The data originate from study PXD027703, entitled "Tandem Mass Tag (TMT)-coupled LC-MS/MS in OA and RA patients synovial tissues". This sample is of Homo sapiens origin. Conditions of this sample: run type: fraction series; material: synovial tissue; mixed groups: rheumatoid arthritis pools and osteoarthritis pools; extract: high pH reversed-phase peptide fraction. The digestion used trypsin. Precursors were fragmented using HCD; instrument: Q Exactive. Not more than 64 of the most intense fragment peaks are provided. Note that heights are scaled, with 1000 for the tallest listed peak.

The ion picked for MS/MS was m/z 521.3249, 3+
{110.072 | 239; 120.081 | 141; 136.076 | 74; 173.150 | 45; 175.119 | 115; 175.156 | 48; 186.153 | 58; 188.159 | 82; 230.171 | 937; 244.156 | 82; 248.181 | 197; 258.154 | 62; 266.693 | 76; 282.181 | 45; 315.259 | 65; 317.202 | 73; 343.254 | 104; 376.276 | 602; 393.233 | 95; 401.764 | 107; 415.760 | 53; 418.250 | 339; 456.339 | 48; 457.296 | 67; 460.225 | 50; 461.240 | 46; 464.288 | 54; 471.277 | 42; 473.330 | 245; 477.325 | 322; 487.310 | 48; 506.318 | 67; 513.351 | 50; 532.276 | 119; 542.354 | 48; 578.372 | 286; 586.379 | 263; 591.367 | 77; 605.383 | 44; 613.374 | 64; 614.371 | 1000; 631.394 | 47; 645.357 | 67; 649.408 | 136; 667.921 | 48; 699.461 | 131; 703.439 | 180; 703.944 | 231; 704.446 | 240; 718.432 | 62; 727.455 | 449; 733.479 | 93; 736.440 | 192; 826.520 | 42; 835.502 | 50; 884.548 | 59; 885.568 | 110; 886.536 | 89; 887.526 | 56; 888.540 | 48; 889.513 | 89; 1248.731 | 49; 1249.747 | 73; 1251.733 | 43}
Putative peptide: [TMT6plex]-STPVIVSATTK[TMT6plex], probability 99%
Elemental formula: C64[13C]8H126N14[15N]2O21
Calculated monoisotopic mass: 1560.9493 Da
Matched intensity: 54%
Bonds covered: 9 of 10
Order not fixed by the main ion series: P3-V4
Fragment assignments: y1 376.276; y2 477.325; y3 578.372; y4 649.408; y5 736.440; y6 835.502; b1 317.202; b2 418.250; b4 614.371; b5 727.455; b6 826.520; y4-H2O 631.394; y5-H2O 718.432; a3 487.310; a4 586.379; a5 699.461; tag ion 230.171